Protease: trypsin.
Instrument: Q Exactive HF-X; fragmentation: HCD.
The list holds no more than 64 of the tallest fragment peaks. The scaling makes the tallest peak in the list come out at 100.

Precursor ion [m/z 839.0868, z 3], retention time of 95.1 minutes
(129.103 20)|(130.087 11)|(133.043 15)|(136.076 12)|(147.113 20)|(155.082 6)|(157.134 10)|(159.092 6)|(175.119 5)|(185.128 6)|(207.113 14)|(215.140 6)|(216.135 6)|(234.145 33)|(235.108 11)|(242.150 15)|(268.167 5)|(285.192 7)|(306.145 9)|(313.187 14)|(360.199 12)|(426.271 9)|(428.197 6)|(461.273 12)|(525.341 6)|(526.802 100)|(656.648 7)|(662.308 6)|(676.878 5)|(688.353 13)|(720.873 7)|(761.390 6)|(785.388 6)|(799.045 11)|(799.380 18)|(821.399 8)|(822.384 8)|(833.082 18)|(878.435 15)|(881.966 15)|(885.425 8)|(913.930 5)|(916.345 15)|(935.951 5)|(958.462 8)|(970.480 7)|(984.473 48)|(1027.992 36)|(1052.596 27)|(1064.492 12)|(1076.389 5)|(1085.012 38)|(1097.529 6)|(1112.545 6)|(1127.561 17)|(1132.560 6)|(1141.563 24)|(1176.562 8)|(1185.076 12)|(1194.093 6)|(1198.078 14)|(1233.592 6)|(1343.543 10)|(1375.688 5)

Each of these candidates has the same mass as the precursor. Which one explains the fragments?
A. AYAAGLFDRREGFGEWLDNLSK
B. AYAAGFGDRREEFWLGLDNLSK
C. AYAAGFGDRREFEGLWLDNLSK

B, namely AYAAGFGDRREEFWLGLDNLSK. Count the b and y ions that match: 11 for A, 14 for B and 12 for C.

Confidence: confident
Peak annotations: y1-H2O (129.103); y1-NH3 (130.087); immonium Y (136.076); y1 (147.113); immonium W (159.092); a2 (207.113); y2-H2O (216.135); y2 (234.145); b2 (235.108); b3 (306.145); y4 (461.273); b12^2 (662.308); precursor-H2O^3 (833.082); y14^2 (881.966); b15^2 (885.425); b16^2 (913.930); b17^2 (970.480); b18^2 (1027.992); b19^2 (1085.012); b20-H2O^2 (1132.560); b20^2 (1141.563); b11-H2O (1176.562); b21^2 (1185.076)